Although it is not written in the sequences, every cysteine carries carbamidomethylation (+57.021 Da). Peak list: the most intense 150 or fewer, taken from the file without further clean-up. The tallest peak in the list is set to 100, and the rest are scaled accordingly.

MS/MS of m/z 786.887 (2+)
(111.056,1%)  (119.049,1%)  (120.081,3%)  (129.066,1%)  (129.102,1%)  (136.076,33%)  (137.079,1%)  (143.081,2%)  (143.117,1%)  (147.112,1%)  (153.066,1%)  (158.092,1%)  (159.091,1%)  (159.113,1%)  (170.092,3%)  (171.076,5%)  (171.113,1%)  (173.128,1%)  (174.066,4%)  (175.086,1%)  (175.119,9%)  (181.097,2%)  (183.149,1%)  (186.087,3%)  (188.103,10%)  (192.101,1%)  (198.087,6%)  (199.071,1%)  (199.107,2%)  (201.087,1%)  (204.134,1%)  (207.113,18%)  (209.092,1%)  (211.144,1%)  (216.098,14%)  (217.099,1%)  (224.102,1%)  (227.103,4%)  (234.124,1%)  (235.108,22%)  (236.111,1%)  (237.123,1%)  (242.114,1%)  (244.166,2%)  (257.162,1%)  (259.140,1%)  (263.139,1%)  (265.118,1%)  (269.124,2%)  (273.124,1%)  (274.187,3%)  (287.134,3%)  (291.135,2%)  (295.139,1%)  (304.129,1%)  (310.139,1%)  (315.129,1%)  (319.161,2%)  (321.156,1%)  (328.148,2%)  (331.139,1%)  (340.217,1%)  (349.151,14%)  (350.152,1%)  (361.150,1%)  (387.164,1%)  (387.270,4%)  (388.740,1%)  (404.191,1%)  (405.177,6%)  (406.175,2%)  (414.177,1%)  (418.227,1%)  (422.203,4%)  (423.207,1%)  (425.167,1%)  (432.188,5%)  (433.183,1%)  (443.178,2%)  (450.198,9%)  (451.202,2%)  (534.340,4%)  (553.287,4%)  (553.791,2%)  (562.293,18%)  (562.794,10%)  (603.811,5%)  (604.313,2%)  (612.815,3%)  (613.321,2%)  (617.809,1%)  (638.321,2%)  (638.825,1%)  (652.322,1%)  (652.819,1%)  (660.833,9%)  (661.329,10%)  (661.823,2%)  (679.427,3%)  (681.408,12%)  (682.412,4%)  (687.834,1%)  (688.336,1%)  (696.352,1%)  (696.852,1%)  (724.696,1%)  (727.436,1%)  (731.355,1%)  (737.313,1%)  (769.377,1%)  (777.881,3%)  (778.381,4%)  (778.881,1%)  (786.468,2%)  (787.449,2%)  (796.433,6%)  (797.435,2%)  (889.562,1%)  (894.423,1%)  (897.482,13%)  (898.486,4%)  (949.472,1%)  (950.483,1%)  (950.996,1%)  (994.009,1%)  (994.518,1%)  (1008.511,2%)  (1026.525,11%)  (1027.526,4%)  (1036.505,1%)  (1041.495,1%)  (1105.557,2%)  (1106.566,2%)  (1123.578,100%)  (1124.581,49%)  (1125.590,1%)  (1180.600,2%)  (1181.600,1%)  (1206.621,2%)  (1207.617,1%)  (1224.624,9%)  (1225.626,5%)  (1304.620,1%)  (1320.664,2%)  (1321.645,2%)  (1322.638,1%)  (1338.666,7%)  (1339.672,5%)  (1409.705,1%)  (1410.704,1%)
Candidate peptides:
* YANTPETDFFLVR - secure
Modifications: none
Molecular formula: C73H105N17O22
Share of listed intensity explained: 85%
Residues the ladder does not order: none
Ion assignments: 120.081 (imm(F)) | 136.076 (imm(Y)) | 137.079 (imm(Y) 13C) | 158.092 (y(1)-NH3) | 171.113 (internal-TP-CO) | 175.119 (y(1)) | 181.097 (internal-TP-H2O) | 186.087 (internal-AN) | 188.103 (internal-NT-CO) | 198.087 (internal-NT-H2O) | 199.107 (internal-TP) | 207.113 (a(2)) | 209.092 (internal-PE-H2O) | 216.098 (internal-NT) | 217.099 (internal-NT 13C) | 227.103 (internal-PE) | 235.108 (b(2)) | 236.111 (b(2) 13C) | 257.162 (y(2)-NH3) | 269.124 (internal-ANT-H2O) | 274.187 (y(2)) | 287.134 (internal-ANT) | 310.139 (internal-TPE-H2O) | 321.156 (a(3)) | 328.148 (internal-TPE) | 331.139 (b(3)-H2O) | 349.151 (b(3)) | 350.152 (b(3) 13C) | 387.270 (y(3)) | 422.203 (a(4)) | 423.207 (a(4) 13C) | 432.188 (b(4)-H2O) | 443.178 (internal-PETD) | 450.198 (b(4)) | 451.202 (b(4) 13C) | 534.340 (y(4)) | 553.287 (y(9)-H2O++) | 553.791 (y(9)-H2O++ 13C) | 562.293 (y(9)++) | 562.794 (y(9)++ 13C) | 603.811 (y(10)-H2O++) | 604.313 (y(10)-H2O++ 13C) | 612.815 (y(10)++) | 613.321 (y(10)++ 13C) | 660.833 (y(11)-H2O++) | 661.329 (y(11)-NH3++) | 681.408 (y(5)) | 682.412 (y(5) 13C) | 696.352 (y(12)-H2O++) | 696.852 (y(12)-H2O++ 13C) | 737.313 (internal-PETDFF) | 777.881 (parent-H2O++) | 778.381 (parent-NH3++) | 778.881 (parent-NH3++ 13C) | 796.433 (y(6)) | 797.435 (y(6) 13C) | 897.482 (y(7)) | 898.486 (y(7) 13C) | 1008.511 (y(8)-H2O) | 1026.525 (y(8)) | 1027.526 (y(8) 13C) | 1105.557 (y(9)-H2O) | 1106.566 (y(9)-H2O 13C) | 1123.578 (y(9)) | 1124.581 (y(9) 13C) | 1125.590 (y(9) 13C2) | 1206.621 (y(10)-H2O) | 1207.617 (y(10)-H2O 13C) | 1224.624 (y(10)) | 1225.626 (y(10) 13C) | 1320.664 (y(11)-H2O) | 1321.645 (y(11)-NH3) | 1322.638 (y(11)-NH3 13C) | 1338.666 (y(11)) | 1339.672 (y(11) 13C) | 1409.705 (y(12)) | 1410.704 (y(12) 13C)

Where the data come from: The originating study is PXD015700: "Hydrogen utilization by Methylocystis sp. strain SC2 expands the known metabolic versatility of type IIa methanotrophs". The sample under study is from Methylocystis hydrogenophila. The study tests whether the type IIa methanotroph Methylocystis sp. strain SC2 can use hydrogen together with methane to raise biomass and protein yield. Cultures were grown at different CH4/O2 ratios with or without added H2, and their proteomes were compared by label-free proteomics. Digestion: trypsin. Recorded on Q Exactive.